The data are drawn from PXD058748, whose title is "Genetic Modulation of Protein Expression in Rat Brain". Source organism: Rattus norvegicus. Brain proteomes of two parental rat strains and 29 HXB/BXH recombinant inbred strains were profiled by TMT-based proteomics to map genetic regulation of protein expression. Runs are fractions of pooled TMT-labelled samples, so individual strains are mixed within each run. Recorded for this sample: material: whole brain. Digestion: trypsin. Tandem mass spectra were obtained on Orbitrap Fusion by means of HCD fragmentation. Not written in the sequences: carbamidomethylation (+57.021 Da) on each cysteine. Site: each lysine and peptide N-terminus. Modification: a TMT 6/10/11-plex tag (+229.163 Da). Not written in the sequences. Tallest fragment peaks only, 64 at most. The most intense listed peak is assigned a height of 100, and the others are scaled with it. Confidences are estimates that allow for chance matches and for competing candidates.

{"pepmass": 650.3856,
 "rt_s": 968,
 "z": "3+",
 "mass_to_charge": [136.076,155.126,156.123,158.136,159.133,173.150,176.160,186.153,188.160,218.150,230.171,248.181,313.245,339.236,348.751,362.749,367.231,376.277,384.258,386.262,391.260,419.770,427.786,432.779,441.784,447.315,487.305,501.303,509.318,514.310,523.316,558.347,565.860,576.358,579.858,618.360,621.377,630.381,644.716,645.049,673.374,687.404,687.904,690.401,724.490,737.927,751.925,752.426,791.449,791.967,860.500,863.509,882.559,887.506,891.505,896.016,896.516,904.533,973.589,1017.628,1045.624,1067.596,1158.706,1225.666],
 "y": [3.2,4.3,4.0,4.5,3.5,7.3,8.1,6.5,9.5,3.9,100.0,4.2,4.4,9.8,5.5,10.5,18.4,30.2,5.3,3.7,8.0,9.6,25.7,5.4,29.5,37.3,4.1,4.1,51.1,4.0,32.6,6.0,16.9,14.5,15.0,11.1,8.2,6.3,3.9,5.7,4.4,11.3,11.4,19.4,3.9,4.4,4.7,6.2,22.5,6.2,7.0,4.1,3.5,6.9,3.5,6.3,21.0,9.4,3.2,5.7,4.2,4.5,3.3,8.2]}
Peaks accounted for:
* 230.171 = intact tag
* 447.315 = y2
* 523.316 = b5++
* 376.277 = y1
* 441.784 = b4++
* 791.449 = y5
* 690.401 = y4
* 367.231 = b1
* 579.858 = b6++
* 576.358 = y3
* 687.904 = b8++ 13C
* 687.404 = b8++
* 362.749 = b2++
* 339.236 = a1
* 904.533 = y6
* 621.377 = b7-H2O++
* 1225.666 = y9
* 391.260 = b3++
* 887.506 = y6-NH3
* 630.381 = b7++
* 791.967 = y10++
* 752.426 = b9++ 13C
* 558.347 = y3-H2O
* 645.049 = p-NH3+++ 13C
* 1017.628 = a5
* 432.779 = b4-H2O++
* 751.925 = b9++
* 1067.596 = y7
* 673.374 = y4-NH3
* 1045.624 = b5
* 514.310 = b5-H2O++
* 724.490 = b2
* 644.716 = p-NH3+++
* 882.559 = b4
* 1158.706 = b6
* 136.076 = imm. Y
Peptide: HKGTYLTNEAK
Conf.: secure, 99%
Modifications: only the fixed ones
Molecular formula: C79[13C]12H148N19[15N]3O24
Calculated mass: 1948.1350 Da
Bond coverage: 10 of 10
From protein: Cell adhesion molecule 2 (Cadm2, Q1WIM2)
Taxon: Rattus norvegicus
Measured neutral mass: 1948.135 Da
Stretches of unproven order: none